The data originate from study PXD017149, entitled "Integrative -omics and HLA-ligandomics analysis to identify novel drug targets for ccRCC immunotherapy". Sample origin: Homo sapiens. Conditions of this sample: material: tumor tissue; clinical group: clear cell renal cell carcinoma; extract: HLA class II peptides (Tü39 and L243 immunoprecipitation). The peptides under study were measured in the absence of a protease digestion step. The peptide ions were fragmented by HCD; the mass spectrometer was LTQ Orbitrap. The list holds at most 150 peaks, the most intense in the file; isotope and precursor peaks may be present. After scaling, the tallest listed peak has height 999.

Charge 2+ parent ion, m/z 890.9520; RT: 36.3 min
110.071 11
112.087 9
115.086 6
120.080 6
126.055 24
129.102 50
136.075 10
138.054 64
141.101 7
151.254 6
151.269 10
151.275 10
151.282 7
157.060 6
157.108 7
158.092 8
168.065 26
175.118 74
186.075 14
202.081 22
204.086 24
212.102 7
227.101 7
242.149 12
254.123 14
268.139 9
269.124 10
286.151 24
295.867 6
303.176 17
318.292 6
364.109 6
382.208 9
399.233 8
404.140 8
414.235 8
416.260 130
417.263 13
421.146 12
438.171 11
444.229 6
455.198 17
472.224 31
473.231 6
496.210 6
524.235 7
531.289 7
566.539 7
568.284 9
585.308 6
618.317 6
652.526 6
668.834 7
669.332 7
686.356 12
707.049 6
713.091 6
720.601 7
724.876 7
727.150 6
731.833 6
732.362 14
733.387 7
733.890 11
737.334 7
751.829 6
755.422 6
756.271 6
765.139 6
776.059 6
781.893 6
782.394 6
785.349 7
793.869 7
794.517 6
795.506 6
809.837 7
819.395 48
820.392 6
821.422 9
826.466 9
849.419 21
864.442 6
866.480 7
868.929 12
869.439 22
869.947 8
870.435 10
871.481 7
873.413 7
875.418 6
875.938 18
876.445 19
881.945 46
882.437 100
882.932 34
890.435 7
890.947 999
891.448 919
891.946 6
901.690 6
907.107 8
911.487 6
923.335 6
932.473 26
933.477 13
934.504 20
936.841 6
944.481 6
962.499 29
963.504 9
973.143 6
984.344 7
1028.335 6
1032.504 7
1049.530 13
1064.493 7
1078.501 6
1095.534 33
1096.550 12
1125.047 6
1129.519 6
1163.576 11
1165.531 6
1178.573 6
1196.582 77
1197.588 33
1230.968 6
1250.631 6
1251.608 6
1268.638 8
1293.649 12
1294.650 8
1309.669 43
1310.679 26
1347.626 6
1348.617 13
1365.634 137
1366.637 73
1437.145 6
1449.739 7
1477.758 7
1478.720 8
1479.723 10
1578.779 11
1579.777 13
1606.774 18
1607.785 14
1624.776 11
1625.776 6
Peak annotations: 175.12 y1, 303.18 y2, 416.26 y3, 531.29 y4, 618.32 y5, 732.36 y6, 819.40 y7, 932.47 y8, 1095.53 y9, 1196.58 y10, 1309.67 y11, 733.39 y12^2+, 202.08 b2, 472.22 b4, 585.31 b5, 686.36 b6, 849.42 b7, 962.50 b8, 1049.53 b9, 1163.58 b10, 1365.63 b12, 1478.72 b13, 1606.77 b14, 157.11 y1-18, 158.09 y1-17, 286.15 y2-17, 399.23 y3-17, 1078.50 y9-17, 1178.57 y10-18, 724.88 y12-17^2+, 781.89 y13-17^2+, 455.20 b4-17, 568.28 b5-17, 944.48 b8-18, 1032.50 b9-17, 1347.63 b12-18, 1348.62 b12-17, 444.23 a4, 821.42 a7, 934.50 a8, 1578.78 a14, 881.95 prec-18^2+, 882.44 prec-17^2+, 890.95 prec^2+, 242.15 internal LQ, 404.14 internal SNSD, 112.09 imm. R-17, 136.08 imm. Y, 417.26 y3 isotope, 473.23 b4 isotope, 733.89 y12^2+ isotope, 782.39 y13-17^2+ isotope, 820.39 y7 isotope, 882.93 prec-17^2+ isotope, 891.45 prec^2+ isotope, 891.95 prec^2+ 2nd isotope, 933.48 y8 isotope, 963.50 b8 isotope, 1197.59 y10 isotope, 1310.68 y11 isotope, 1366.64 b12 isotope, 1479.72 b13 isotope, 1579.78 a14 isotope, 1607.79 b14 isotope
Peptide candidates:
1) SNNRITYISNSDLQR (99%)
Modified residues: none | Precursor error: +1.7 ppm | Share of listed intensity explained: 80% | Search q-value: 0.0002 | Species: Homo sapiens | Precursor neutral mass: 1779.889 Da